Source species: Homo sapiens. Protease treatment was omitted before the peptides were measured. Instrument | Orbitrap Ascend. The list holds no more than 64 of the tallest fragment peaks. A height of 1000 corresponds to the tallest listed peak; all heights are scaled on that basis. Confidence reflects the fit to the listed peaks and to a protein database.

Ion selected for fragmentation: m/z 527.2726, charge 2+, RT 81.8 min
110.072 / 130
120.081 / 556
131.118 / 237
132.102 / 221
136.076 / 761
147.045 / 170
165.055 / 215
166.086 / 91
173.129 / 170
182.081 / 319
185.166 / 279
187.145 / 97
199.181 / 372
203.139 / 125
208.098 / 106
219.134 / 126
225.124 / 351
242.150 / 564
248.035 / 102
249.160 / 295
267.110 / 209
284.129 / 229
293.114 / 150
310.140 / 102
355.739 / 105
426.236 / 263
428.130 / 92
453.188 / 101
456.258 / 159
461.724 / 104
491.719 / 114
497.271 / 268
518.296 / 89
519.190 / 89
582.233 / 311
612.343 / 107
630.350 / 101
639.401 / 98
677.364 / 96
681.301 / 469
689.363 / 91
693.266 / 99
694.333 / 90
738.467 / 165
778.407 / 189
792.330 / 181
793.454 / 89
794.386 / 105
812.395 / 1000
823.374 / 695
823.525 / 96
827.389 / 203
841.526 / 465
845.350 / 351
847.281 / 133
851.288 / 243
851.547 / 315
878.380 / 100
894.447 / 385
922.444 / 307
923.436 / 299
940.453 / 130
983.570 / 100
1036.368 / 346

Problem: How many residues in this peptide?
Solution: 8 amino acid residues.

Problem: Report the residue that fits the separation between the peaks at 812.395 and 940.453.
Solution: Peak-to-peak difference 128.058; matches glutamine (Q), residue mass 128.059.

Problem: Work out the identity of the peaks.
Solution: 812.40 (y6); 823.37 (b6); 242.15 (b2); 894.45 (a7); 225.12 (b2-17); 582.23 (int(WEHE)); 922.44 (b7); 923.44 (y7-17); 497.27 (y4); 132.10 (y1); 940.45 (y7); 110.07 (imm(H)); 794.39 (y6-18); 461.72 (b7^2); 453.19 (int(WEH)); 694.33 (b5)

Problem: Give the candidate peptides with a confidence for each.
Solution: LQWEHEVL (99%)

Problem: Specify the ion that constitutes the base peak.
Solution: The m/z 812.395 peak is y6, meaning the last 6 residues (WEHEVL), charge 1+.